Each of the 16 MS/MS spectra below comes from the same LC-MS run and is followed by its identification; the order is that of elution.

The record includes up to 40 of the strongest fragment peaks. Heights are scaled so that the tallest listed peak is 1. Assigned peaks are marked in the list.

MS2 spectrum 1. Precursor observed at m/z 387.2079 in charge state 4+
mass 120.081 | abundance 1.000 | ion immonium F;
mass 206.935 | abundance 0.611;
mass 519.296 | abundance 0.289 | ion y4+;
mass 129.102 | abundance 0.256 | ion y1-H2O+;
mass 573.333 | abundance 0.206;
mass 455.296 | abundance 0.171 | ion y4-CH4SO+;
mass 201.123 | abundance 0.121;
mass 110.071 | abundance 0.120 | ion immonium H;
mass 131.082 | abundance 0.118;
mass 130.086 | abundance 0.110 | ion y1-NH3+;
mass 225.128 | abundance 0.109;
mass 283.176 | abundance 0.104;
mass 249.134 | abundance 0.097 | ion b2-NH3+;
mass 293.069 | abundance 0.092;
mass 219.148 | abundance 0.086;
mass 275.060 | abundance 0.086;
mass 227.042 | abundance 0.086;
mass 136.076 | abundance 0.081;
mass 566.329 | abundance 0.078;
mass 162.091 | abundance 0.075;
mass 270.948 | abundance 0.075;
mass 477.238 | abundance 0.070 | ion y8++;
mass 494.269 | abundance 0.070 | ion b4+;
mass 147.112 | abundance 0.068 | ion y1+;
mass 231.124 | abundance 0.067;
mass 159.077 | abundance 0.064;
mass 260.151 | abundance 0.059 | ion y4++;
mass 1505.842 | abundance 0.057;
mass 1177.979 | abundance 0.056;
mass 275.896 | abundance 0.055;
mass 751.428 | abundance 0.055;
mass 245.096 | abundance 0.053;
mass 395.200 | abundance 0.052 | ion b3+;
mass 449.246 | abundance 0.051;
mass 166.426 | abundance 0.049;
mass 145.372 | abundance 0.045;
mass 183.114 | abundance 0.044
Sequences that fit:
  KHEVVFSAEPM[Oxidation]KK (confidence 90%)

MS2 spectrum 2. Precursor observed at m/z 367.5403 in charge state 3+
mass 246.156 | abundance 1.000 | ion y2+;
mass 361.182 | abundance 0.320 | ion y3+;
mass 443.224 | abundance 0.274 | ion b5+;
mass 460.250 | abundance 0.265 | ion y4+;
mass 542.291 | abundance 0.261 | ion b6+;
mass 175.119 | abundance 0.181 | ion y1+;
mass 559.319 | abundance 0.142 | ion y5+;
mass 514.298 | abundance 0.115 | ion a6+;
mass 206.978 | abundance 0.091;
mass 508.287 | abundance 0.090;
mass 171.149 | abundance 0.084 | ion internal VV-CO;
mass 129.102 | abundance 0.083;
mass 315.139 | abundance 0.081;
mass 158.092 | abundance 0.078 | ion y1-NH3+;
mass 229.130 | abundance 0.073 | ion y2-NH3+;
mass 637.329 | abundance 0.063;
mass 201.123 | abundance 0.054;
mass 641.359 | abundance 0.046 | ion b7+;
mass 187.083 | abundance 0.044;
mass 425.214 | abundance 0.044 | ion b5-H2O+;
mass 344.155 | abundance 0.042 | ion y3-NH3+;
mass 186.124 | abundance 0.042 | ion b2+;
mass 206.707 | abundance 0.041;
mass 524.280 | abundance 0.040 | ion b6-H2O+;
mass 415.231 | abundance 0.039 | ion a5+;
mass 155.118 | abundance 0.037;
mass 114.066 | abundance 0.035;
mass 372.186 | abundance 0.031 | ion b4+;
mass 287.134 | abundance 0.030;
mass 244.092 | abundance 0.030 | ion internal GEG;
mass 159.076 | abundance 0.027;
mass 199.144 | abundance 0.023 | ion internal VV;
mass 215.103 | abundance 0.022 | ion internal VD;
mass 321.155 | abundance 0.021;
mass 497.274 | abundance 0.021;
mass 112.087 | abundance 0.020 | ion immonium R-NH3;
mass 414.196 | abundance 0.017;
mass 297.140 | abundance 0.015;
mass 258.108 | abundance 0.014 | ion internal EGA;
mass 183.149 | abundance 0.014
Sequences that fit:
  KGEGAVVVDAR (confidence 99%)

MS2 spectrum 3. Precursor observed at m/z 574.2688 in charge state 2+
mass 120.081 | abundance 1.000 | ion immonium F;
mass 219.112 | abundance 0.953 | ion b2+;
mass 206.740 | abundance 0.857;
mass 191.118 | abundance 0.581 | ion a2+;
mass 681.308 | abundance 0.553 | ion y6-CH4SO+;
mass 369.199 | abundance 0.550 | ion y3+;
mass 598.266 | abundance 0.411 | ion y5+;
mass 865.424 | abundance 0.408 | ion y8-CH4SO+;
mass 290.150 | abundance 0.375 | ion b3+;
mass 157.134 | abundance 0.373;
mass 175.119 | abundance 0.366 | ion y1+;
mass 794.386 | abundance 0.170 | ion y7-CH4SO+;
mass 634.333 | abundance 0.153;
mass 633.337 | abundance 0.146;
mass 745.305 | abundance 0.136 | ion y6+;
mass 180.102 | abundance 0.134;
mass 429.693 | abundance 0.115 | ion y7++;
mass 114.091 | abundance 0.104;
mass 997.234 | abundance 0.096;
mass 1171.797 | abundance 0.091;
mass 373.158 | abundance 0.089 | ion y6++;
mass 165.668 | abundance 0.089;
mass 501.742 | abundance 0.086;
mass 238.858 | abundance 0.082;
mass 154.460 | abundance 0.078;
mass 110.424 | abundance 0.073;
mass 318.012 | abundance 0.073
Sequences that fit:
  FAAIM[Oxidation]NDGHR (confidence 99%)

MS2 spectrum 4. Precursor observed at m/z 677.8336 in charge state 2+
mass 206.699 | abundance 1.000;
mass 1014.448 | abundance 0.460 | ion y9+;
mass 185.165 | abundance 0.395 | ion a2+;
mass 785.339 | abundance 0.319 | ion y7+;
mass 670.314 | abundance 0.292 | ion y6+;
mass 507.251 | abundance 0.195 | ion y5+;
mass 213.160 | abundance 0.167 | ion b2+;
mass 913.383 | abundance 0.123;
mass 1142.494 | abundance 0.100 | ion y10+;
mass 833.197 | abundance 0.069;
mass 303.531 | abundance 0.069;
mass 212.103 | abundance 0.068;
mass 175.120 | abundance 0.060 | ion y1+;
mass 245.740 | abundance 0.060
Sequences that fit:
  VLQTQDYSSASR (confidence 99%)

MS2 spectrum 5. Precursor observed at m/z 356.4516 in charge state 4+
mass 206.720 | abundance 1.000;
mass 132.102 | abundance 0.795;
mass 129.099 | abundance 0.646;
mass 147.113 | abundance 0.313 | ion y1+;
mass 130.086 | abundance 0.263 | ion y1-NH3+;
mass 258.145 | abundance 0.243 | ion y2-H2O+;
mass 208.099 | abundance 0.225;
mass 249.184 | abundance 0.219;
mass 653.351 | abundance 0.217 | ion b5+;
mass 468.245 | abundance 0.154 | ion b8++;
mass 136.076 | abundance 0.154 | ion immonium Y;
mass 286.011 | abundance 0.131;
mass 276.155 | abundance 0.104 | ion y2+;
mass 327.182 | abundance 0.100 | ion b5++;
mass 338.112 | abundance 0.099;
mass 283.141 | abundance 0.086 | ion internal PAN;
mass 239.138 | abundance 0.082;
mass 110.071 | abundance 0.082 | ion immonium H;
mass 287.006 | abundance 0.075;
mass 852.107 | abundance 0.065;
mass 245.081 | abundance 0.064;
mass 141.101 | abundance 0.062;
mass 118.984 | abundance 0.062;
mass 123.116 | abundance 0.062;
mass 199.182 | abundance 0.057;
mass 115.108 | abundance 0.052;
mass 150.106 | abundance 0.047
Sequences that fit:
  YRPVHPANVLEK (confidence 90%)

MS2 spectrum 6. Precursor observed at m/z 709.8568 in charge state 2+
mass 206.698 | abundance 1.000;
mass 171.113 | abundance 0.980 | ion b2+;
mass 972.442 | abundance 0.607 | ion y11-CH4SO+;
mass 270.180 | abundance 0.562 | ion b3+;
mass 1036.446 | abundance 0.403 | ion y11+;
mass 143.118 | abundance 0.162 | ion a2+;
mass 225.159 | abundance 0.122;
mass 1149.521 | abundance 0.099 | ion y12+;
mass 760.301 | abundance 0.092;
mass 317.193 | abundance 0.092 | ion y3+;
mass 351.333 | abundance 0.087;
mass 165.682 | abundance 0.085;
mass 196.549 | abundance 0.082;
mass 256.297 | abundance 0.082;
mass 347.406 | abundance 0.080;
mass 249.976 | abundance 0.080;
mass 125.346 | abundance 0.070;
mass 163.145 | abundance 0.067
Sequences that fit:
  VAVIGGGNTAM[Oxidation]DAAR (confidence 90%)

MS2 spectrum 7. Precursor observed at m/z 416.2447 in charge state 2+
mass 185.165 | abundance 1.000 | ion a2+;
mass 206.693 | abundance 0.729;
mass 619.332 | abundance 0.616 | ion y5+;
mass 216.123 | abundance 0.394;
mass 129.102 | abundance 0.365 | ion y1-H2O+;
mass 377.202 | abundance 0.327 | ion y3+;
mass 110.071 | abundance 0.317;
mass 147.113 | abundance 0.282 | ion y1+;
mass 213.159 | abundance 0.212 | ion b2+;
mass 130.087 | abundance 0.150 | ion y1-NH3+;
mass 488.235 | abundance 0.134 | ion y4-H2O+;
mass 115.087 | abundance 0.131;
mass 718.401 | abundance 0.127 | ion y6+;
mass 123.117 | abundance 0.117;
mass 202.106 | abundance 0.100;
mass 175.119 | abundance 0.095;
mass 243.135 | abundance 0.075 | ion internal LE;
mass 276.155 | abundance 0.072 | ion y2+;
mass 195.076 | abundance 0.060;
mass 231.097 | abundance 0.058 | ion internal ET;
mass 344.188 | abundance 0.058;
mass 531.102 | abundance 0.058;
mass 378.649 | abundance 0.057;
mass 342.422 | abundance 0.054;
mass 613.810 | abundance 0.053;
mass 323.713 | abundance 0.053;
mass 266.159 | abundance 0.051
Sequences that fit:
  LVLETEK (confidence 98%)

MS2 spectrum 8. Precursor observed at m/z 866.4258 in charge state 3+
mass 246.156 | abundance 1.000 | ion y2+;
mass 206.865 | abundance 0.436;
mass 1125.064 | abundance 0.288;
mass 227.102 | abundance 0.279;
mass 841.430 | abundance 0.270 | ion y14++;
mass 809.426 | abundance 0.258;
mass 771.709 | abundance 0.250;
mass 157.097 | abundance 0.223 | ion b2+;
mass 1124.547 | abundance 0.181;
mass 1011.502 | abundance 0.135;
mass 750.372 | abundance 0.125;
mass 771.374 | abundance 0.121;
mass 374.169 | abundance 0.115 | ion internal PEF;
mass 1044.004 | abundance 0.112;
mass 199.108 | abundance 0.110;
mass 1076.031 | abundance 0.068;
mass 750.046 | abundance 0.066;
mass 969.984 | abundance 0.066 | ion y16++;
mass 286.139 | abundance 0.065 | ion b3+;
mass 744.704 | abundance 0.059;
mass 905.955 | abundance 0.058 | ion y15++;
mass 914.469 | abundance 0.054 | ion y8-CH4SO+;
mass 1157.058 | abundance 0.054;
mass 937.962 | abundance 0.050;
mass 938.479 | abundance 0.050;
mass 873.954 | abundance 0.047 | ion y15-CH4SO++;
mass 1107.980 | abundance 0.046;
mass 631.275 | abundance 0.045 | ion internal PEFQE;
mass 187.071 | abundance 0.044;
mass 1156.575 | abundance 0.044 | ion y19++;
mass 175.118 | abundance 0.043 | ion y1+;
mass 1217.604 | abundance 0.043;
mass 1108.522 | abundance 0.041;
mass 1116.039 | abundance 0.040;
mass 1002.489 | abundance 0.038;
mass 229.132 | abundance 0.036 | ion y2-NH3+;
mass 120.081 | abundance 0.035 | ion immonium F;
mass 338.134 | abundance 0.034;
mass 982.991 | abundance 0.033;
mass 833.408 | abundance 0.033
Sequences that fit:
  VGEPEFQEPHGQRKPLYPM[Oxidation]DAR (confidence 90%)

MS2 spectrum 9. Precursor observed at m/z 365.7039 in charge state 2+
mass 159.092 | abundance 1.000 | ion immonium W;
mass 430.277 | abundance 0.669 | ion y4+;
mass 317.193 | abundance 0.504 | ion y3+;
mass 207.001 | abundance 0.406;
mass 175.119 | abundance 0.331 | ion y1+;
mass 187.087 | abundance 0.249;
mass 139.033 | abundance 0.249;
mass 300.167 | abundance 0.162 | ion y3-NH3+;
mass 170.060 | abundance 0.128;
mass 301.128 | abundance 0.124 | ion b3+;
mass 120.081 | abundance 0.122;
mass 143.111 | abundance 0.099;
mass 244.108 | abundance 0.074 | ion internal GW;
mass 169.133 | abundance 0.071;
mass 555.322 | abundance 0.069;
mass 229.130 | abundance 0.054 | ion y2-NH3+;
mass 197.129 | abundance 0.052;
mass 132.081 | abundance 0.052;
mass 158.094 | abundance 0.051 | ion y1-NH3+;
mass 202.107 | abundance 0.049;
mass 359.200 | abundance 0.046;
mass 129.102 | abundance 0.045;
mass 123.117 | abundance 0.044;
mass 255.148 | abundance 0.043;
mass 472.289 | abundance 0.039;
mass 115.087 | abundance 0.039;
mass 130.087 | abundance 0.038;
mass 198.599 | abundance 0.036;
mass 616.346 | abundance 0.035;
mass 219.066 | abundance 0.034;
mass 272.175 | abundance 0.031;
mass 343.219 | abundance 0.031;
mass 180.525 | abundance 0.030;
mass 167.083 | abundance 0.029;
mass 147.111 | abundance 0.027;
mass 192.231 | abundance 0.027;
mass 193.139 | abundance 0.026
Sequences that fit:
  GGWIAAR (confidence 95%)

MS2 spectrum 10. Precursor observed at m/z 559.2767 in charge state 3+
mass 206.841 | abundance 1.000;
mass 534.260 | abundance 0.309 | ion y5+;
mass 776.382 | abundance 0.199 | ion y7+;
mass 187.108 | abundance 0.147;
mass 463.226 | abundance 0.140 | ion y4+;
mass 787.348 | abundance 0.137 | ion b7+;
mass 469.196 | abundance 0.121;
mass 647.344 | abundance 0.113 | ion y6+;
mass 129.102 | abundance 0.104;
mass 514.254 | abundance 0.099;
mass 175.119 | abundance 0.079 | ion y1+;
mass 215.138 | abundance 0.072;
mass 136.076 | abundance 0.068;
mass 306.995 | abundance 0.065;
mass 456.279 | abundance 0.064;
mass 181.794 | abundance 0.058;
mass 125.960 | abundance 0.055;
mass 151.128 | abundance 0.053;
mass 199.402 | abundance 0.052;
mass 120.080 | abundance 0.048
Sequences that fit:
  VKDEDEAIEIANSSR (confidence 90%)

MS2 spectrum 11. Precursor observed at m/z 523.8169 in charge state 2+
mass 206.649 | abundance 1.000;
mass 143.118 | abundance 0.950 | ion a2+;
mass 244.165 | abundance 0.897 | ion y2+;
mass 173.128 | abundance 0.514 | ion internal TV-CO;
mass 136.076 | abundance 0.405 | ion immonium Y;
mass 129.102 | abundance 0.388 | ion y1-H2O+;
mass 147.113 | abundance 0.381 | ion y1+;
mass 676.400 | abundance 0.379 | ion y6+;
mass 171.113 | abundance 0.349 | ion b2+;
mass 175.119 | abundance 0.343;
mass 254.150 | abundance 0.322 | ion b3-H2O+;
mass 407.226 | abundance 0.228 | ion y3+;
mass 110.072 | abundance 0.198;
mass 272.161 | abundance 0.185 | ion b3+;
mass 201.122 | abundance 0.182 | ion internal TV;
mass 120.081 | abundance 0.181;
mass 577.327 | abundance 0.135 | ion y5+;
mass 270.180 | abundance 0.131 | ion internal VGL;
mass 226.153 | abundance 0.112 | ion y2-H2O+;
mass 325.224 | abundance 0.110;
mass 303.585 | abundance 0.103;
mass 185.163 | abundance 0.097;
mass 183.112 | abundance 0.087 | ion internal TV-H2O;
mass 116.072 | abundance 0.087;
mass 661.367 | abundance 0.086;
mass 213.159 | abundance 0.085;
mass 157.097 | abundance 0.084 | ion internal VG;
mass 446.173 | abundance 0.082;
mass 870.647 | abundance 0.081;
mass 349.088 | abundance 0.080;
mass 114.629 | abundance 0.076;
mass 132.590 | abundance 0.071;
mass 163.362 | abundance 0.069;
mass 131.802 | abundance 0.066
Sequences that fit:
  GITVVGLYPK (confidence 99%)

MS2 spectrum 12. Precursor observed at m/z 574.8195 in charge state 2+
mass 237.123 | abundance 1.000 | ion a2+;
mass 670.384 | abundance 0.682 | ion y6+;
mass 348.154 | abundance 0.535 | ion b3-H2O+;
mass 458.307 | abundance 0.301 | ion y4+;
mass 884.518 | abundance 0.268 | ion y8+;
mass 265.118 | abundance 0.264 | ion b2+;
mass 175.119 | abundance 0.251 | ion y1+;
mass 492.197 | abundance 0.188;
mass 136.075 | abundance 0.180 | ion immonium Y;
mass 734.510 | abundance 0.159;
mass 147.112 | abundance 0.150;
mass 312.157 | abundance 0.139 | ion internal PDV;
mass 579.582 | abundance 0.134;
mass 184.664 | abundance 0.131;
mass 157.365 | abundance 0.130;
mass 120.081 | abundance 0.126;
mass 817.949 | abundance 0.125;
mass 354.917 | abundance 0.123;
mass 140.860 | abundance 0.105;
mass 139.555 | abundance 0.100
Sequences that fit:
  TYTIPDVIAR (confidence 90%)

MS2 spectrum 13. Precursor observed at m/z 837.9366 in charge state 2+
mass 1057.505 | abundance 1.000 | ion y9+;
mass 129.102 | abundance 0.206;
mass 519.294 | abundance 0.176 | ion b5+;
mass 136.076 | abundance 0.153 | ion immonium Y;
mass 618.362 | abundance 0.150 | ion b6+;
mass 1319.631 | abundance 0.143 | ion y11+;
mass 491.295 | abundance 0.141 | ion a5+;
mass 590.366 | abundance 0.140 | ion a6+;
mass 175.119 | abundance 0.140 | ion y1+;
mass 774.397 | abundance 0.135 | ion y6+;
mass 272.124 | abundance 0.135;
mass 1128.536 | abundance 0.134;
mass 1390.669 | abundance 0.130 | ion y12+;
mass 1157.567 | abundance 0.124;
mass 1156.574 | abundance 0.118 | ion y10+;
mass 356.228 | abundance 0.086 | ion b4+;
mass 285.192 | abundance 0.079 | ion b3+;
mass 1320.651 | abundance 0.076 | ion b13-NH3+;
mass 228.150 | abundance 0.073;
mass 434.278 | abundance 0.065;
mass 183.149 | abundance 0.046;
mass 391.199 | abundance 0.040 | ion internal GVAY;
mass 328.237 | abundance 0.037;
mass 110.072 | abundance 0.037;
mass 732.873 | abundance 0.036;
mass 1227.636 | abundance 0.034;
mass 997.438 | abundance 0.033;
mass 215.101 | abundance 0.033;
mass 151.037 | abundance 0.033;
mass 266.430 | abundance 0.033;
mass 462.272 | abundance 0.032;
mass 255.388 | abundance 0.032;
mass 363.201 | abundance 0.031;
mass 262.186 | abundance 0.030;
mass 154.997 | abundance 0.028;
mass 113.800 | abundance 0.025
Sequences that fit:
  KGVAYVPGEAFFAYR (confidence 90%)

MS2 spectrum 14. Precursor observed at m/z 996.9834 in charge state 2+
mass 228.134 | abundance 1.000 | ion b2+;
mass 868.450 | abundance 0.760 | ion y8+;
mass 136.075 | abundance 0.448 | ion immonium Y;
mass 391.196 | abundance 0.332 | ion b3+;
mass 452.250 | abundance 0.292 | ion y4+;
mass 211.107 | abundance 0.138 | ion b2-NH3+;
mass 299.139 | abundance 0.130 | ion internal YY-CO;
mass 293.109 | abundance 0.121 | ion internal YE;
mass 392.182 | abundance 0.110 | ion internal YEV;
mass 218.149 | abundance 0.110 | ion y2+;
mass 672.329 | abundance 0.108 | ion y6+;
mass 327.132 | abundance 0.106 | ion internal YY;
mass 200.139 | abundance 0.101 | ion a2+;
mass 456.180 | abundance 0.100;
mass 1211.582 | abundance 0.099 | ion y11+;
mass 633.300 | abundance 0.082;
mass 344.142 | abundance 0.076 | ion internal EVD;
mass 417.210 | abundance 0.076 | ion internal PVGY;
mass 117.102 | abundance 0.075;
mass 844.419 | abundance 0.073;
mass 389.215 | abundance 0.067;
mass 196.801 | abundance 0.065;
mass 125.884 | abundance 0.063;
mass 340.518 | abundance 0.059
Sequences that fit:
  VQYYEVDEVPVGYSFAK (confidence 90%)

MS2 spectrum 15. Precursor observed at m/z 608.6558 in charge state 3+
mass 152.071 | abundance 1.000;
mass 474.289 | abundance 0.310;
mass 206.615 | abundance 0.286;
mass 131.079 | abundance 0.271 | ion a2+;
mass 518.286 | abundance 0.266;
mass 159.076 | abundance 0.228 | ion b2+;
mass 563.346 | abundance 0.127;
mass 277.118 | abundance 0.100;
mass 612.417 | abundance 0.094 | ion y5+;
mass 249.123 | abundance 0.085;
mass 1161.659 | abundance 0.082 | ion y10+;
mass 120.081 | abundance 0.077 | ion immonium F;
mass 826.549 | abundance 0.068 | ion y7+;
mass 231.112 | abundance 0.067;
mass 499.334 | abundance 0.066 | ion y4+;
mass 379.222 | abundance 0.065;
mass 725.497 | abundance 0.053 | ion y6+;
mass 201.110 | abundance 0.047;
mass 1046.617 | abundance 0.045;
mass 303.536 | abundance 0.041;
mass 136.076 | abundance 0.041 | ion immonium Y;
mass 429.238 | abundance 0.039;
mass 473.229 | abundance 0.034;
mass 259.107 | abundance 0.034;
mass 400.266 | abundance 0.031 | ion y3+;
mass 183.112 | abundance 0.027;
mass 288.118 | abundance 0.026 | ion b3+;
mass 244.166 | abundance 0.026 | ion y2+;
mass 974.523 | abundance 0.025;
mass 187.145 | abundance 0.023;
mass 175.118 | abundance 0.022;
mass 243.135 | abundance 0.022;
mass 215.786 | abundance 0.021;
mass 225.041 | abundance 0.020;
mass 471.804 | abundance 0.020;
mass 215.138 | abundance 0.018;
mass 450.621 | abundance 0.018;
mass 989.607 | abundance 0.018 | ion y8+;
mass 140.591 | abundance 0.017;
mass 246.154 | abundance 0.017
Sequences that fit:
  SAEFEVDGYTLIVRPK (confidence 99%)

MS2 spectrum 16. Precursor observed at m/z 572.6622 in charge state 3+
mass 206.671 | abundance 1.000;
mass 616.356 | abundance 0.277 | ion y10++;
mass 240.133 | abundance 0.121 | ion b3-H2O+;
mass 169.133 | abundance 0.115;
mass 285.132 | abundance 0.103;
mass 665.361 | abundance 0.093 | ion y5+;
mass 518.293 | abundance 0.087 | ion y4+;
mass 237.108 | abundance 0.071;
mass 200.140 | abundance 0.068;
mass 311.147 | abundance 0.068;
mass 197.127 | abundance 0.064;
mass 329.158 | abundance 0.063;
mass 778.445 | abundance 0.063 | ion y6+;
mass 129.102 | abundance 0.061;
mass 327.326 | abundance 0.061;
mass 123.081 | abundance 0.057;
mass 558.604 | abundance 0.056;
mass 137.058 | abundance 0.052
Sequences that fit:
  GSLNLPVEKIFTLER (confidence 90%)

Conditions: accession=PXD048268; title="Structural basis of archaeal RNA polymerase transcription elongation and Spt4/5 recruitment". The biological source of the sample is Pyrococcus furiosus. Structure-function study of archaeal RNA polymerase and Spt4/5 in Pyrococcus furiosus. Affinity purification-mass spectrometry compared His-tagged RNA polymerase (rpoD-tagged strain) pulldowns with a His-tag-only control strain to identify interacting proteins, four replicates each. Conditions of this sample: material: His-tag affinity eluate from cell lysate; genotype: His-tagged rpoD (RNA polymerase subunit D); treatment: pulldown bait: His-tagged RNA polymerase; time: 12 hours growth; medium: half-strength SME with yeast extract, peptone, pyruvate; setting: 95 °C, anaerobic. Proteolytic enzyme: trypsin. The experiment used Q Exactive HF as its mass spectrometer.